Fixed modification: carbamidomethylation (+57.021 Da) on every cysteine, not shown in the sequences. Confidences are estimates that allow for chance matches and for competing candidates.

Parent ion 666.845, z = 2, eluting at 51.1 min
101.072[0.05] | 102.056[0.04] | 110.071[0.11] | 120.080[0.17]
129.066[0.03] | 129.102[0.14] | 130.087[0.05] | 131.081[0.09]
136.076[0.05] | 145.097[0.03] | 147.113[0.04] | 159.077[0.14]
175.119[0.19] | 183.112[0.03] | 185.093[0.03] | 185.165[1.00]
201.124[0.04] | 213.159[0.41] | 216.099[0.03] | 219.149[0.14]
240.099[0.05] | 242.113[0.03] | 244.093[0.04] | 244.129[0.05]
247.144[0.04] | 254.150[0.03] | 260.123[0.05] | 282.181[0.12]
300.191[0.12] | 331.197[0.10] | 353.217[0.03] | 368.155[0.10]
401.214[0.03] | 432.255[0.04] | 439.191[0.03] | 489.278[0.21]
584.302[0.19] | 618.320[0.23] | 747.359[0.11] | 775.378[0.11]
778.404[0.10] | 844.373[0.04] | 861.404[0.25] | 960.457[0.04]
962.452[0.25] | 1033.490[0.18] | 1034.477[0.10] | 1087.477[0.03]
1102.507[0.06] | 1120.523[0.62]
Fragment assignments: y1 (175.119), y4 (432.255), y5 (489.278), y6 (618.320), y7 (747.359), y8 (861.404), y9 (962.452), y10 (1033.490), y11 (1120.523), b2 (213.159), b3 (300.191), y8-NH3 (844.373), y11-H2O (1102.507), b3-H2O (282.181), b4-H2O (353.217), a2 (185.165), int SA-CO (131.081), int SA (159.077), int LS-H2O (183.112), int LS (201.124), int TN (216.099), int SAT-H2O (242.113), int NE (244.093), int SAT (260.123), Imm-E (102.056)
Candidate sequences: {"VLSATNEEGSAVR": 0.99}
Formula: C54H93N17O22
Calculated mass: 1331.6681 Da
Explained intensity: 70%
Backbone bonds with an ion: 9 of 12
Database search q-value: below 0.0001
Source protein: Glycosyltransferase N-terminal domain-containing protein (LOC100816177, I1KWD8)
Protein positions: 46-58
Organism: Glycine max
Precursor neutral mass: 1331.675 Da

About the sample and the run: Organism of origin: Glycine max. Soybean seeds were inoculated with the rhizobacteria Rhizobium sp. SL42, Hydrogenophaga sp. SL48, or both, with or without Bradyrhizobium japonicum, and grown under optimal or 150 mM NaCl conditions. Leaf proteomes were compared between inoculated and control plants to study growth promotion and salt stress responses. The sample: material: leaf; setting: growth chamber, vermiculite; time: 28 days after planting. Protease: trypsin. The data come from Q Exactive HF.